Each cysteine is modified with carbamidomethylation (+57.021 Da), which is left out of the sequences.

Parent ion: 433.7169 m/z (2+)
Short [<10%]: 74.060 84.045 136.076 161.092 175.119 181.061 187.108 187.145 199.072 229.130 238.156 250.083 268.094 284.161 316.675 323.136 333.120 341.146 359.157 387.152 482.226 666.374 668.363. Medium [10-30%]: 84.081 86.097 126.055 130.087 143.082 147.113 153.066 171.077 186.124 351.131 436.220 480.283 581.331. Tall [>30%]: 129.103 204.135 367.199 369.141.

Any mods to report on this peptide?
Yes, specifically cyclisation to pyroglutamate on the N-terminus.

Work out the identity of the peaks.
y1 147.113
y2 204.135
y3 367.199
y4 480.283
y5 581.331
y6 668.363
b2 199.072
b4 387.152
y1-18 129.103
y1-17 130.087
y2-18 186.124
y2-17 187.108
b2-18 181.061
b3-18 268.094
b4-18 369.141
b5-18 482.226
a1 84.045
a2 171.077
a4 359.157
T immonium 74.060
K-17 immonium 84.081
L/I immonium 86.097
Y immonium 136.076

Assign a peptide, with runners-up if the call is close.
[Glu->pyro-Glu]-ESSTIYGK, probability 99%

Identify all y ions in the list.
y1, y2, y3, y4, y5 and y6.